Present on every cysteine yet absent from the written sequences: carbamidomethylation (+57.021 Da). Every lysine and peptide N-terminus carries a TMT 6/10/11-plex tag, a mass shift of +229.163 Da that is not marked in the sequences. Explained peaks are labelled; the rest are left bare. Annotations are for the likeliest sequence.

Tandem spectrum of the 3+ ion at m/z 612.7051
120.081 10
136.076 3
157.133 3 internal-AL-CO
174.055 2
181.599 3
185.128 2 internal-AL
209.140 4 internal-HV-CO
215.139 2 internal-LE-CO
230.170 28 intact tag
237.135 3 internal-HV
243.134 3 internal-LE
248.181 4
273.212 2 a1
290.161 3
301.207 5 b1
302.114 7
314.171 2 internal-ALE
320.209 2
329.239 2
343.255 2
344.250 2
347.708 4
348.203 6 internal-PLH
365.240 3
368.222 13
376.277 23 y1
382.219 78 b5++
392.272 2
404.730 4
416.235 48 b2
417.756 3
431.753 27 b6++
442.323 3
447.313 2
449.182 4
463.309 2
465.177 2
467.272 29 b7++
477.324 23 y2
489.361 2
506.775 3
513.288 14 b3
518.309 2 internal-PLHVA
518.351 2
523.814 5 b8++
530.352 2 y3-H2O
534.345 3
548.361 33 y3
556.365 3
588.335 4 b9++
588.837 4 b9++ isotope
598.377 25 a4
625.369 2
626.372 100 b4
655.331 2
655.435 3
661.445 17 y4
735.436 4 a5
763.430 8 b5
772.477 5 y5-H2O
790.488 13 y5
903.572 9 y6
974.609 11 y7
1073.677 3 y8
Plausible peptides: {"ADPLHVALEIATK": "99%"}
Formula: C78[13C]8H144N18[15N]2O23 | Theoretical neutral mass: 1835.0922 Da | Error: +0.7 ppm | Intensity explained: 84% | Bonds covered: 12 of 12 | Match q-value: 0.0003 | Observed mass: 1835.093 Da | Residues whose order the peaks leave open: none

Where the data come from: Taxonomy: Rattus norvegicus. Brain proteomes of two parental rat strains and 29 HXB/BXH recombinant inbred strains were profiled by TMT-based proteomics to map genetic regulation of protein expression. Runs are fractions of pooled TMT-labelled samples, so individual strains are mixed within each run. Experimental condition: material: whole brain. Protease used: trypsin. Instrument: Orbitrap Fusion; fragmentation: HCD.